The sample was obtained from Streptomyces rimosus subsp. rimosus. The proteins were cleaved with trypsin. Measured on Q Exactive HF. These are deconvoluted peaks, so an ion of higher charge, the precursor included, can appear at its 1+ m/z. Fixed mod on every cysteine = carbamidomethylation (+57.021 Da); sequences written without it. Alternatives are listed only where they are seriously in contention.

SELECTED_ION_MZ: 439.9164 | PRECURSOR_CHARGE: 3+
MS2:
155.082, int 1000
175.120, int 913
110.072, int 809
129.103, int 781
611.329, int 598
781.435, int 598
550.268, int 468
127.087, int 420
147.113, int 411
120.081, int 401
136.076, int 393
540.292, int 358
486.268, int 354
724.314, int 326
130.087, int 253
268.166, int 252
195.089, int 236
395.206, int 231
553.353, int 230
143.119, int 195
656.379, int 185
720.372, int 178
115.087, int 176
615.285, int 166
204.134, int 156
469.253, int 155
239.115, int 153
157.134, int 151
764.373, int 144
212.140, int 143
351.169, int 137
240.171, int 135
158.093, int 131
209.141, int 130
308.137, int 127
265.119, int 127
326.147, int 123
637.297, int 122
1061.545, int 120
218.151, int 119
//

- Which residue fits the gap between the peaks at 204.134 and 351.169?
  The distance between the peaks is 147.035, which fits the residue mass of methionine (M) with oxidation, 147.035.

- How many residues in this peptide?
  12 residues in total.

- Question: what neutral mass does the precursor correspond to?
  Taking the proton mass 1.00728 off the m/z and then multiplying by 3 gives 1316.727 Da.

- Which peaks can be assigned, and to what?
  147.11: y1
204.13: y2
351.17: y3
550.27: y5
720.37: y7
1061.55: y10
129.10: b2^2+
130.09: y1-17
486.27: y5-64
240.17: b2-17
120.08: imm F

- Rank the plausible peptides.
  KKPPFGIAQM[+15.9949]GK, probability 99%

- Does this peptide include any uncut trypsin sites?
  1 missed: after K1.

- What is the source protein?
  Glycine--tRNA ligase (glyQS, A0ABY3Z8X4), residues 180 to 191.

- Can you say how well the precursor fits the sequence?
  Theory gives m/z 439.9164; the error is then -0.1 ppm.